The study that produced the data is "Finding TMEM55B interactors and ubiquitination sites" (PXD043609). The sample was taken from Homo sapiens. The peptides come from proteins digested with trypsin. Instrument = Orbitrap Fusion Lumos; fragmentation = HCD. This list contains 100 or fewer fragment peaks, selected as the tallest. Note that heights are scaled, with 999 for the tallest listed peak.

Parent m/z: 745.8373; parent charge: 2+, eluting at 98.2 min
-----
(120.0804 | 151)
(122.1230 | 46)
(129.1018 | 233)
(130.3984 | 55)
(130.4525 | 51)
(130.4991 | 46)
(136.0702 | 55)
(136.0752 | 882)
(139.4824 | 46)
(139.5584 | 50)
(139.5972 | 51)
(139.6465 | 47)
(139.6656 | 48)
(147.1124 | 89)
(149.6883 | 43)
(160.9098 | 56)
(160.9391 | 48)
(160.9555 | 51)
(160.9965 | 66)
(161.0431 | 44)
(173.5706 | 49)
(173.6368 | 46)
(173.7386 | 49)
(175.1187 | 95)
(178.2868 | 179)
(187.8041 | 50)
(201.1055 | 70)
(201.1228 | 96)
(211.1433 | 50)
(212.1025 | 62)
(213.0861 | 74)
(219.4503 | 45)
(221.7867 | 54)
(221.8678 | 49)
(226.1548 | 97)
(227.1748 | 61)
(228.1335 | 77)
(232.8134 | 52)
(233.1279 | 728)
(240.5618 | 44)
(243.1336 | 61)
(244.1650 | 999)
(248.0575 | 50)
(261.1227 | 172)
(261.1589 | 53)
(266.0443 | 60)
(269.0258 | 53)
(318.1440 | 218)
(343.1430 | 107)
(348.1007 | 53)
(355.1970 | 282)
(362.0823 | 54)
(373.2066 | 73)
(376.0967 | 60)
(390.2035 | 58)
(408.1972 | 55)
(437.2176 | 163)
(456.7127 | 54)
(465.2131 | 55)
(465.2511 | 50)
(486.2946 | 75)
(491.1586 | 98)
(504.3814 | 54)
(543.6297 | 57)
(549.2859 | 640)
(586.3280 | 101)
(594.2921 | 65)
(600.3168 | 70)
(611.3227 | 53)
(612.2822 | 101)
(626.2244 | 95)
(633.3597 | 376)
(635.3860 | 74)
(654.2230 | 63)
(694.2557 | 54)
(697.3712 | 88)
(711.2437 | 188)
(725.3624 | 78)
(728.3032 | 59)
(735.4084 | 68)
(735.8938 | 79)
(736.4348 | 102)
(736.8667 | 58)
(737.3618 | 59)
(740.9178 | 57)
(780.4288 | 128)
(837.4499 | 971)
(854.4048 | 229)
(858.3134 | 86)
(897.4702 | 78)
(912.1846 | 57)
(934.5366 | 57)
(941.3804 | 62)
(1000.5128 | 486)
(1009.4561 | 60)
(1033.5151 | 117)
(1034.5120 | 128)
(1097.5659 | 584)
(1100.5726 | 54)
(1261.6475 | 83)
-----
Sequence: C[+39.9949]SYPYGFFLEPK
Probability: 70%
Could also be: none close
Assignments:
| m/z | ion |
|---|---|
| 120.0804 | imm F |
| 129.1018 | y1-H2O |
| 136.0752 | imm Y |
| 147.1124 | y1 |
| 226.1548 | y2-H2O |
| 233.1279 | int(YP-CO) |
| 243.1336 | int(LE) |
| 244.1650 | y2 |
| 261.1227 | int(YP) |
| 261.1589 | int(FL) |
| 318.1440 | int(PYG) |
| 355.1970 | y3-H2O |
| 373.2066 | y3 |
| 376.0967 | b3-H2O |
| 390.2035 | int(FLE) |
| 465.2131 | int(PYGF) |
| 465.2511 | int(GFFL) |
| 486.2946 | y4 |
| 491.1586 | b4 |
| 549.2859 | y9²⁺ |
| 612.2822 | int(PYGFF) |
| 626.2244 | a5 |
| 633.3597 | y5 |
| 654.2230 | b5 |
| 711.2437 | b6 |
| 725.3624 | int(PYGFFL) |
| 780.4288 | y6 |
| 837.4499 | y7 |
| 858.3134 | b7 |
| 1000.5128 | y8 |
| 1097.5659 | y9 |